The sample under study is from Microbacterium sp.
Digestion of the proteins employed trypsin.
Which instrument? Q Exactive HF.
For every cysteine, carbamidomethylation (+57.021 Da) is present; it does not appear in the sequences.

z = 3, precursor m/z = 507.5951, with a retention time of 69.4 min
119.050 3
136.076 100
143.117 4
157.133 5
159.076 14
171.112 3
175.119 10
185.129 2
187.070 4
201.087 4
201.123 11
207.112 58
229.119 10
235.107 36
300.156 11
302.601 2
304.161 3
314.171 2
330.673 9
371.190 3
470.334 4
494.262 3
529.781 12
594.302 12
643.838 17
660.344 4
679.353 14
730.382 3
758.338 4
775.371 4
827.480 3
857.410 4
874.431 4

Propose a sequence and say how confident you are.
YAVEALVDEARER
How sure: secure, 99%

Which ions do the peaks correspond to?
Imm-Y: 136.076
int(AV-CO): 143.117
int(AL-CO): 157.133
int(AV): 171.112
y1: 175.119
int(AL): 185.129
int(EA): 201.087
int(VE-CO): 201.123
a2: 207.112
int(VE): 229.119
b2: 235.107
int(AVE): 300.156
y2: 304.161
int(EAL): 314.171
y5²⁺: 330.673
int(AVEA): 371.190
y8²⁺: 494.262
y9²⁺: 529.781
y10²⁺: 594.302
y11²⁺: 643.838
y5: 660.344
y12²⁺: 679.353
y6-NH3: 758.338
y6: 775.371
y7-NH3: 857.410
y7: 874.431

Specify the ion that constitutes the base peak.
What appears at m/z 136.076 is Imm-Y, namely the immonium ion of tyrosine.

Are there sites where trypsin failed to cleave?
Missed cleavage count: 1; located after R11.

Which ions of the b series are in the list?
b2.

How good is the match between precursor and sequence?
The calculated m/z is 507.5950, so the error is +0.3 ppm.